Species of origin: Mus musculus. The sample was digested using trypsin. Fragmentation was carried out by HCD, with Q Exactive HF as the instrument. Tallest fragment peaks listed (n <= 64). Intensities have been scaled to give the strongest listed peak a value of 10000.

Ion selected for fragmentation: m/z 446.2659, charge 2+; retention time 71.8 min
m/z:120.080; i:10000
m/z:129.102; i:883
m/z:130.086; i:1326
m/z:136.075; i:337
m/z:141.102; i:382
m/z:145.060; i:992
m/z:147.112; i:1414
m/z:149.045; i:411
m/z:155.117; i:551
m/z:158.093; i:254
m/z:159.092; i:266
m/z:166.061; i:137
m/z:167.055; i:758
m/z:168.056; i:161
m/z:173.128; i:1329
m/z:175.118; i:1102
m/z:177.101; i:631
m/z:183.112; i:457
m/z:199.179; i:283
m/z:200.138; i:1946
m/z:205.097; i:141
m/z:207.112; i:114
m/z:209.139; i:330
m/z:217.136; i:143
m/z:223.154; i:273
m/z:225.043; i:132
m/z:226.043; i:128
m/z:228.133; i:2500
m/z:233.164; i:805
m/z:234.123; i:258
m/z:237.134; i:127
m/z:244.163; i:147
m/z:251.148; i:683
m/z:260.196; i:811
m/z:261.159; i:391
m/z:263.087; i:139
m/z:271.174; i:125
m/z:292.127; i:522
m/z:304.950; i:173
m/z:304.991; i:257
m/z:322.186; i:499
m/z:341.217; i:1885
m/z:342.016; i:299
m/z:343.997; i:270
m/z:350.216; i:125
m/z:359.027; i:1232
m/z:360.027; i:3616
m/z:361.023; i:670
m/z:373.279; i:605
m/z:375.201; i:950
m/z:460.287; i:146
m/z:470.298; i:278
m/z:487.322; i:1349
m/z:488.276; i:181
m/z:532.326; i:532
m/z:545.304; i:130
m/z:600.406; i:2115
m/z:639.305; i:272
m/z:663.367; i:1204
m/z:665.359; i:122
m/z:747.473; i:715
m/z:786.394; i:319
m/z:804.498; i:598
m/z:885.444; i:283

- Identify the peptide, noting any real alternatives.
  SGFLNLIK [99%]

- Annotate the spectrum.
  120.080: immonium F
228.133: internal-LN
600.406: y5+
200.138: internal-LN-CO
341.217: internal-LNL
147.112: y1+
487.322: y4+
130.086: y1-NH3+
145.060: b2+
375.201: internal-FLN
129.102: y1-H2O+
260.196: y2+
233.164: internal-FL-CO
747.473: y6+
177.101: internal-GF-CO
373.279: y3+
804.498: y7+
292.127: b3+
261.159: internal-FL
470.298: y4-NH3+
244.163: y4++
205.097: internal-GF